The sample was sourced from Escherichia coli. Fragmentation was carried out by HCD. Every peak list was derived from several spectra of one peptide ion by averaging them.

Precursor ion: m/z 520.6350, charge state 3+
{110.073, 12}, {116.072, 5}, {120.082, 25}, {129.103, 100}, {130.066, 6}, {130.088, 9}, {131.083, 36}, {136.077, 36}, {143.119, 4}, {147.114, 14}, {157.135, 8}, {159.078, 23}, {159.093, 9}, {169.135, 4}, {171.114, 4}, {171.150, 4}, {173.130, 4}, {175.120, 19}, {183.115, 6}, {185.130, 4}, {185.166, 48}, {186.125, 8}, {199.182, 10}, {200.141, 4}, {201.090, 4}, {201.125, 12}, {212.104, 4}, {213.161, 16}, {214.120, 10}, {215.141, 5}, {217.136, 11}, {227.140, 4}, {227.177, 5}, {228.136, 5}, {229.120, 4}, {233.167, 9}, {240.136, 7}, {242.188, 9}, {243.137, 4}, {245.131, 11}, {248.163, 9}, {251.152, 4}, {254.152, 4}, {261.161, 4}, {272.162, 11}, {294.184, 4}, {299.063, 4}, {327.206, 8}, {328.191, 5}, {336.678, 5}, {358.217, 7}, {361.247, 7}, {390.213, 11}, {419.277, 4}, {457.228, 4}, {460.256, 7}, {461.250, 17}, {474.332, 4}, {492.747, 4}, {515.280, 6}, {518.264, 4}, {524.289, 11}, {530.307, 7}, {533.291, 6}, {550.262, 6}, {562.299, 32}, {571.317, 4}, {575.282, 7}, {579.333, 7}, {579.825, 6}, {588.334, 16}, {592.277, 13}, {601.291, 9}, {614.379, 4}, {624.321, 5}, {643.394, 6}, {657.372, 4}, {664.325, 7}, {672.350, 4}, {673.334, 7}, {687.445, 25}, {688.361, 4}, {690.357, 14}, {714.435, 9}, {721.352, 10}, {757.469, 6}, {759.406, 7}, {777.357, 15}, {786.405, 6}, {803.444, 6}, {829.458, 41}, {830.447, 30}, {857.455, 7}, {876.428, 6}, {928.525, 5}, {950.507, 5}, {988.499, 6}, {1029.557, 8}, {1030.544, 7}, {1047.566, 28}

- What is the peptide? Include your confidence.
  SAILKPFLQTATNR
Certainty: confident, 99%

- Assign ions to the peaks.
  120.082 imm(F)
131.083 a2
159.078 b2
175.120 y1
254.152 b3-H2O
272.162 b3
336.678 y6-H2O++
358.217 int(PFL)
390.213 y3
461.250 y4
515.280 y9-H2O++
524.289 y9++
562.299 y5
579.333 y10-H2O++
579.825 y10-NH3++
588.334 y10++
672.350 y6-H2O
673.334 y6-NH3
690.357 y6
757.469 b7
803.444 y7
950.507 y8
1029.557 y9-H2O
1030.544 y9-NH3
1047.566 y9